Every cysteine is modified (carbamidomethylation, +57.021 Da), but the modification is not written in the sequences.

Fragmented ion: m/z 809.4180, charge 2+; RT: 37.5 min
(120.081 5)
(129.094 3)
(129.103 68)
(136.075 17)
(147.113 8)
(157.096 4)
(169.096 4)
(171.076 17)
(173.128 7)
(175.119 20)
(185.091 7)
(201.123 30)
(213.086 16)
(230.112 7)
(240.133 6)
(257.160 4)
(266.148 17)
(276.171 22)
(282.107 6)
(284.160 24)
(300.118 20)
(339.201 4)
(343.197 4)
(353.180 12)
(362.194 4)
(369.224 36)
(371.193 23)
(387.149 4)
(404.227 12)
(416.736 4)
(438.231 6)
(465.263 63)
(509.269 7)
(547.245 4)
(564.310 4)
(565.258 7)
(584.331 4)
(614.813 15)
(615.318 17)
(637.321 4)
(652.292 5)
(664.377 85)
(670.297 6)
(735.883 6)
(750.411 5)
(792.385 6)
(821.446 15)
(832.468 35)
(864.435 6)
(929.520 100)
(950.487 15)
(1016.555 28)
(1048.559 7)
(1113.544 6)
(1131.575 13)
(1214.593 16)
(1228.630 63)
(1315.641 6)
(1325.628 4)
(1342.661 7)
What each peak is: {"147.113": "y1", "438.231": "y3", "509.269": "y4", "637.321": "y5", "750.411": "y6", "821.446": "y7", "950.487": "y8", "1113.544": "y9", "1214.593": "y10", "1342.661": "y11", "735.883": "y12++", "276.171": "b2", "404.227": "b3", "129.103": "y1-H2O", "257.160": "y2-H2O", "1325.628": "b11-H2O", "120.081": "Imm-F", "136.075": "Imm-Y"}
Interpretation: FKQTYEALQAYQK
Conf.: high
Formula: C75H112N18O22 | Calculated mass: 1616.8199 Da | Intensity explained: 23% | Protein: WGR domain protein (MXAN_2891, Q1D8C1) | Organism: Myxococcus xanthus | Precursor neutral mass: 1616.821 Da | Residues whose order the peaks leave open: Y11-Q12
Likely interfering peptide: LSTSPDSPPAPPTPPR (2+, m/z 808.92): y1 175.119, b2 201.123, y3 369.224, y6 664.377, y8 832.468, y9 929.520, y11 1131.575, y12 1228.630

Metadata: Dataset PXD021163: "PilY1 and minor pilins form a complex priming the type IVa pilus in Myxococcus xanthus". Biological source: Myxococcus xanthus DK 1622. Recorded for this sample: strain: DK1622 derivative. The sample was digested using trypsin. Tandem mass spectra were obtained on Q Exactive.